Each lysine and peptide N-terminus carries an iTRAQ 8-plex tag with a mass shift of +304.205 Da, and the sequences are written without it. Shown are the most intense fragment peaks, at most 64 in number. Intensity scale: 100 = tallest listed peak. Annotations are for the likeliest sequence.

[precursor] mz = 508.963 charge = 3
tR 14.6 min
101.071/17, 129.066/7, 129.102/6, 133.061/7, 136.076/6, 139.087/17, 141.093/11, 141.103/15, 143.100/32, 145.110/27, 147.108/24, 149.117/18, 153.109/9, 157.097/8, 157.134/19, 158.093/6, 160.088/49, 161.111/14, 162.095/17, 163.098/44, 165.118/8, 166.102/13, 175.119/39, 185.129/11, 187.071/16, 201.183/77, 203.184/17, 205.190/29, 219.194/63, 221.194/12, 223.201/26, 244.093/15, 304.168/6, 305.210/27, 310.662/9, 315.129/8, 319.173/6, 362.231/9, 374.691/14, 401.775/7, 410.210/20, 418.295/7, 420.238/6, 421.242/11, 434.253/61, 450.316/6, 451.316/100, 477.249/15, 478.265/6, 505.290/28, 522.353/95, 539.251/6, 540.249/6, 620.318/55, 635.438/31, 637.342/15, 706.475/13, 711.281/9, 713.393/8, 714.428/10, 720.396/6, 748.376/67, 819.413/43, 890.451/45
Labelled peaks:
* 101.07 = imm. Q
* 305.21 = whole tag
* 315.13 = internal-ADQ
* 434.25 = b1
* 451.32 = y1
* 505.29 = b2
* 522.35 = y2
* 620.32 = b3
* 635.44 = y3
* 706.48 = y4
* 748.38 = b4
* 819.41 = b5
* 890.45 = b6
Candidates, best first:
1. EADQAALAK - high, 99%
Chemical formula: C52[13C]14H113N17[15N]2O21
Theoretical neutral mass: 1523.8769 Da
Explained intensity: 41%
Cleavages seen: 8 of 8
Observed mass: 1523.867 Da
Stretches of unproven order: none

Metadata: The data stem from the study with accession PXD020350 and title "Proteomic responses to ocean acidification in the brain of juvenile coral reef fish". Derived from Acanthochromis polyacanthus. The sample: material: whole brain; time: juvenile, 5 weeks old; extract: protein, tryptic peptides, SCX fractionated; mixed channels: control and elevated CO2 (short-term, long-term, inter-generational) for sensitive and tolerant parental phenotypes. Peptides were generated by digestion with trypsin. Measured on Q Exactive HF.